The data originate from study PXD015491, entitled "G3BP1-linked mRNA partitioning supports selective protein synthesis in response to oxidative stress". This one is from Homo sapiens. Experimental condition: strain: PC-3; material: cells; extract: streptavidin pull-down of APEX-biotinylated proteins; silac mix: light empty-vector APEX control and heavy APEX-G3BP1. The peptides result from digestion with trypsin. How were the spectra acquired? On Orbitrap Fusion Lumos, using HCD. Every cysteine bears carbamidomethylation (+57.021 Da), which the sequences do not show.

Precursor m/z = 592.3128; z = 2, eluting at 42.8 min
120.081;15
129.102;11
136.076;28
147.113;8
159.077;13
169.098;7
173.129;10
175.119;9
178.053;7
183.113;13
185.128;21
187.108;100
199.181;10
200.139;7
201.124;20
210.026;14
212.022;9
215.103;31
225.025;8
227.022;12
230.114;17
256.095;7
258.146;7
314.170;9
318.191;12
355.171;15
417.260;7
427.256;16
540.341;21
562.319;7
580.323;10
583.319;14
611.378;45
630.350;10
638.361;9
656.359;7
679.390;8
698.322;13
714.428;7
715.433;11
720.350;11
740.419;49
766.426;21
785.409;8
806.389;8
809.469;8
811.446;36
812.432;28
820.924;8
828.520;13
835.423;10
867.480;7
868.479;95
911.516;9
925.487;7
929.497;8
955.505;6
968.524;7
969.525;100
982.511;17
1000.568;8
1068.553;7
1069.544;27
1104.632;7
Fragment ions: internal TG 159.077, internal VT-28 173.129, internal VT-18 183.113, y1 185.128, a2 187.108, internal VT 201.124, b2 215.103, internal TGA 230.114, internal VTG 258.146, y2 314.170, y3 427.256, y4 540.341, y5 611.378, y6 740.419, y8 868.479, y9 969.525
Sequence: DVTGAEALLER[Label:13C(6)15N(4)]
Certainty: 99%
Modifications: a heavy SILAC label on R11 | Chemical formula: C43[13C]6H84N10[15N]4O19 | Intensity explained: 51% | Bond coverage: 8 of 10 | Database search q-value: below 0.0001 | From protein: Spectrin alpha chain, non-erythrocytic 1 (SPTAN1, Q13813) | Position in protein: 1370-1380 | Organism: Homo sapiens | Observed mass: 1182.611 Da | Residues the ladder does not order: D1-V2, G4-A5